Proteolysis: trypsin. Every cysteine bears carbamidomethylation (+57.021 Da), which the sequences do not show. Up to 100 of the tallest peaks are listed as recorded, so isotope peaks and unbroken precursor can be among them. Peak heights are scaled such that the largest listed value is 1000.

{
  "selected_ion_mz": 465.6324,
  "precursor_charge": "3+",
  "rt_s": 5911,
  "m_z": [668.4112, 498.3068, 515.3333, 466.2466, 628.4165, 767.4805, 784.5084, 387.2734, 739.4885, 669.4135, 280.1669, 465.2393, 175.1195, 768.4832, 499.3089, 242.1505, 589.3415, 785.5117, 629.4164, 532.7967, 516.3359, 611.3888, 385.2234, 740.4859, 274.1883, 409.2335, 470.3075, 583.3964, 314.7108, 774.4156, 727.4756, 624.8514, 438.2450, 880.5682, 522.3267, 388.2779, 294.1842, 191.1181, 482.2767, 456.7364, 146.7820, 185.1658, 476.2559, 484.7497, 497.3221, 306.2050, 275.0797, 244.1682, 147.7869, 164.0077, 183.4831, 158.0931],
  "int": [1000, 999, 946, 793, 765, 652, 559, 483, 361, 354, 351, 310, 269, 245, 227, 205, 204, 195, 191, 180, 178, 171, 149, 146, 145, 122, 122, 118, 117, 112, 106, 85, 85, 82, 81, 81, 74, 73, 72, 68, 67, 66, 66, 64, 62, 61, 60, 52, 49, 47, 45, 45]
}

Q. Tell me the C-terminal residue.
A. It is arginine (R).

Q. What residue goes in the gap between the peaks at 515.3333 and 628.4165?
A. The residue mass of leucine or isoleucine (L/I) is 113.0841, which matches the gap of 113.0832.

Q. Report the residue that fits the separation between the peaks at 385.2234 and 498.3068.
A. The separation is 113.0834, consistent with leucine or isoleucine (L/I) at residue mass 113.0841.

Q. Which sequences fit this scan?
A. REVLIGVLQIVR
Match confidence: almost certain, 99%

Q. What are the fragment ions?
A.
y1 +R: 175.1195
y2 +V: 274.1883
y3 +I: 387.2734
y4 +Q: 515.3333
y5 +L: 628.4165
y5^2+: 314.7108
y7 +GV: 784.5084
b3 +REV: 385.2234
b4 +L: 498.3068
b5 +I: 611.3888
b6 +G: 668.4112
b7 +V: 767.4805
b8 +L: 880.5682
y1-NH3: 158.0931
y9-NH3^2+: 497.3221
a4: 470.3075
a5: 583.3964
a7: 739.4885
int. LQ: 242.1505
y3 M+1: 388.2779
b4 M+1: 499.3089
y4 M+1: 516.3359
y5 M+1: 629.4164
b6 M+1: 669.4135
a7 M+1: 740.4859
b7 M+1: 768.4832
y7 M+1: 785.5117